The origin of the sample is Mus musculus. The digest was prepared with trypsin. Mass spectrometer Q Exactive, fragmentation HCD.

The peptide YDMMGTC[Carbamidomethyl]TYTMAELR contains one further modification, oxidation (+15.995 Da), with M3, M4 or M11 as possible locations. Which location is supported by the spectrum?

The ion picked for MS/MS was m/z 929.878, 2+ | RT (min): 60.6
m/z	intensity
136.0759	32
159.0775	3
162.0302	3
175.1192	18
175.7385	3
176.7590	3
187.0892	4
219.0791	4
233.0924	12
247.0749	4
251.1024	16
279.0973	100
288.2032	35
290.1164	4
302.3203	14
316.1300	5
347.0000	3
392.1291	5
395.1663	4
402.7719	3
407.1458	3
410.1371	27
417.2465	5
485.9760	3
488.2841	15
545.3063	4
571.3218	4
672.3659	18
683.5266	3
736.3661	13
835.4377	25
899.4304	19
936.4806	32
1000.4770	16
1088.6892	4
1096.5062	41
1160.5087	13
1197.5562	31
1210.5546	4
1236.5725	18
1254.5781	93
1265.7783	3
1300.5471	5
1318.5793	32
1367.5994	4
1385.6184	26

It sits on M11: YDMMGTC[Carbamidomethyl]TYTM[Oxidation]AELR. Supporting ion data: y7 at 899.4304, y8 at 1000.4770 and y11 at 1318.5793. Fit: M11, not M4. The fragment evidence, b3 at 410.1371, y7 at 899.4304 and y11 at 1318.5793, agrees with M11 but not with M3.

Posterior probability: 99%
Labelled peaks: 175.12 [y1] | 288.20 [y2] | 417.25 [y3] | 488.28 [y4] | 736.37 [y6] | 899.43 [y7] | 1000.48 [y8] | 1160.51 [y9] | 1318.58 [y11] | 279.10 [b2] | 410.14 [b3] | 571.32 [y5-CH4SO] | 672.37 [y6-CH4SO] | 835.44 [y7-CH4SO] | 936.48 [y8-CH4SO] | 1096.51 [y9-CH4SO] | 1197.56 [y10-CH4SO] | 1254.58 [y11-CH4SO] | 1385.62 [y12-CH4SO] | 392.13 [b3-H2O] | 251.10 [a2] | 159.08 [int. GT] | 219.08 [int. M[Oxidation]A] | 247.07 [int. DM] | 290.12 [int. MGT] | 136.08 [Imm-Y]